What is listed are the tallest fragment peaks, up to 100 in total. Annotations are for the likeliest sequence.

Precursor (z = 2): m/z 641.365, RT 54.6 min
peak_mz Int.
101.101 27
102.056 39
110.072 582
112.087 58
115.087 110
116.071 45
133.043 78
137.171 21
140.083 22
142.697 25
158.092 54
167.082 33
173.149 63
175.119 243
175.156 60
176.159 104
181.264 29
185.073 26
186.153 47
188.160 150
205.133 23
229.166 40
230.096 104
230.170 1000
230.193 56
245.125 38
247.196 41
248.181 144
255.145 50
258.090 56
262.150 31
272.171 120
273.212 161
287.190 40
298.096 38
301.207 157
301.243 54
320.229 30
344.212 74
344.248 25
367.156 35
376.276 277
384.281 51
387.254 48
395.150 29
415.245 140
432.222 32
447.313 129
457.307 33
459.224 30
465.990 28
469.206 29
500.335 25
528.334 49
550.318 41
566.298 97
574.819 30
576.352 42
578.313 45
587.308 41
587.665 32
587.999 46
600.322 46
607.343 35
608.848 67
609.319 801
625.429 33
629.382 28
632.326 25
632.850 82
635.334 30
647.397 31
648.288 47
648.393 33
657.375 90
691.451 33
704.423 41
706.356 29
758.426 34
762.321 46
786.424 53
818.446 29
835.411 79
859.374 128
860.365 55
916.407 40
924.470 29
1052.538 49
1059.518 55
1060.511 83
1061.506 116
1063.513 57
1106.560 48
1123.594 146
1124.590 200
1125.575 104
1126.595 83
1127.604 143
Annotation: 102.06 = imm E, 230.17 = cleaved tag, 273.21 = a1, 301.21 = b1, 376.28 = y1, 387.25 = a3, 415.25 = b3, 447.31 = y2, 550.32 = a4, 576.35 = y3, 578.31 = b4, 632.85 = p-NH3^2, 704.42 = y4, 835.41 = b6
Possible sequences: {"[TMT6plex]-AGGYQEAK[TMT6plex]": "probable"}
Chemical formula: C51[13C]8H94N12[15N]2O17; Cleavages seen: 6 of 7; Precursor neutral mass: 1280.715 Da

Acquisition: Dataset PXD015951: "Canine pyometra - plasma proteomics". Sample organism: Canis lupus familiaris. Sample details: material: blood plasma. Proteins were cut into peptides with trypsin. Acquisition was done on Q Exactive Plus.